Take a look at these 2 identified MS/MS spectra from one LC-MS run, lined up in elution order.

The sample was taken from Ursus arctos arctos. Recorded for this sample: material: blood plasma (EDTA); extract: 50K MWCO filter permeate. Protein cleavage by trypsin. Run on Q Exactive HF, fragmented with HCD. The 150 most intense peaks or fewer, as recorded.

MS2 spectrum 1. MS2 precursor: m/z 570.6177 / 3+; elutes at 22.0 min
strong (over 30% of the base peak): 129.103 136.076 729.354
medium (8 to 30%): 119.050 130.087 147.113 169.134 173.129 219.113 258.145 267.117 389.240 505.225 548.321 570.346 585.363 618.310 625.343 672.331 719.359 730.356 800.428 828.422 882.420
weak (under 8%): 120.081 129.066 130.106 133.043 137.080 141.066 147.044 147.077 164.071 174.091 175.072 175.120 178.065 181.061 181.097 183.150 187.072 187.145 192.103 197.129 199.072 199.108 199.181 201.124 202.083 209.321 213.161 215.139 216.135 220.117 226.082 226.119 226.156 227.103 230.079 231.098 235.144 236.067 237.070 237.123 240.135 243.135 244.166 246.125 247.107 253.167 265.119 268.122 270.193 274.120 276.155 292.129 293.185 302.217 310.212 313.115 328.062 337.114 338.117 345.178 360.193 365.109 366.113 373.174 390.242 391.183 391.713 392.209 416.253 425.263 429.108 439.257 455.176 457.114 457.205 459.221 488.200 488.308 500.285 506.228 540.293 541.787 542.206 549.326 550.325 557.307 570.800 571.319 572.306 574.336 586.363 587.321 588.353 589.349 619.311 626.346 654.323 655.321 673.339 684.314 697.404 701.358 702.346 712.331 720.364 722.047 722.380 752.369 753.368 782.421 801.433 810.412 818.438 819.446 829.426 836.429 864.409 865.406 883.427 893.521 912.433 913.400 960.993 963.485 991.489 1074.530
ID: LRTEGDGVYTLNS(+27.99)EK, 90%
Error: +2.6 ppm
Matched peaks:
- imm Y, 136.076
- b7, 729.354
- y1-H2O, 129.103
- y6, 719.359
- a8, 800.428
- y7, 882.420
- b8, 828.422
- y5, 618.310
- b6, 672.331
- y1, 147.113
- y4, 505.225
- b7 isotope, 730.356
- y1-NH3, 130.087
- y2-H2O, 258.145
- y2, 276.155
- imm Y isotope, 137.080
- internal TL-H2O, 197.129
- y7 isotope, 883.427
- b8 isotope, 829.426
- a8 isotope, 801.433
- a7, 701.358
- y7-H2O, 864.409
- b6 isotope, 673.339
- y6 isotope, 720.364
- y3-H2O, 373.174
- internal TL, 215.139
- internal TL-CO, 187.145
- internal YT-CO, 237.123
- y1-H2O isotope, 130.106
- b4, 500.285
- internal YT, 265.119
- y5 isotope, 619.311
- b2-NH3, 253.167
- internal YT-H2O, 247.107
- b5, 557.307
- y4-NH3, 488.200
- y3, 391.183
- internal NS(+27.99)-CO, 202.083
- y8-H2O, 963.485
- internal TE, 231.098
- b9, 991.489
- y7-H2O isotope, 865.406
- b8-H2O, 810.412
- b6-H2O, 654.323
- b2, 270.193
- internal NS(+27.99), 230.079
- b7-NH3, 712.331
- b10-H2O, 1074.530
- internal EG, 187.072
- b6-H2O isotope, 655.321
- y4 isotope, 506.228

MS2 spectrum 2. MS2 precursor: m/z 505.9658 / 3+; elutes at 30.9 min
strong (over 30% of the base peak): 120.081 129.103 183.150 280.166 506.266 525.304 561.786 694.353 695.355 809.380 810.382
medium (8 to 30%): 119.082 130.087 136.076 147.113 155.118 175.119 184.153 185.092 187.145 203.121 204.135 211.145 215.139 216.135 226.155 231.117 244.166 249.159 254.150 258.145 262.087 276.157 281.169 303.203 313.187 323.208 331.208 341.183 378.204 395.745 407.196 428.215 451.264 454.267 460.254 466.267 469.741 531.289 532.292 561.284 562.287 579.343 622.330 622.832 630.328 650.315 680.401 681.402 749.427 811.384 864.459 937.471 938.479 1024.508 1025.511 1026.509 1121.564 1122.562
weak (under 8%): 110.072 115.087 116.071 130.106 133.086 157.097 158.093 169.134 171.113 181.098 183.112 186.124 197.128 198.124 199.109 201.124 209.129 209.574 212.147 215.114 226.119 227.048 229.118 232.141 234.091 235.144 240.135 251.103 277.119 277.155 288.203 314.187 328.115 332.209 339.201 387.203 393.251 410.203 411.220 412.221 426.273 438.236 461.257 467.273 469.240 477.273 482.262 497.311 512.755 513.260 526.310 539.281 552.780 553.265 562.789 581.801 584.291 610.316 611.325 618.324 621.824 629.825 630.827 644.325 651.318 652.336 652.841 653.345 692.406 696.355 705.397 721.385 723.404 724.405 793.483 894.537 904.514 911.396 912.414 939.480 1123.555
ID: (+26.02)-AKDIAPTLTLYVGK, 85%
Error: +3.1 ppm
Matched peaks:
- y1-H2O, 129.103
- b5, 525.304
- y6, 680.401
- y2, 204.135
- y4, 466.267
- y3, 303.203
- imm Y, 136.076
- y1, 147.113
- b4, 454.267
- b3, 341.183
- a3, 313.187
- b2, 226.155
- b5-H2O++, 254.150
- y1-NH3, 130.087
- y6 isotope, 681.402
- b7, 723.404
- b7-H2O, 705.397
- b2-NH3, 209.129
- y7, 793.483
- b5 isotope, 526.310
- a4, 426.273
- y2-H2O, 186.124
- y4 isotope, 467.273
- y1-H2O isotope, 130.106
- y8, 894.537
- a5, 497.311
- b7 isotope, 724.405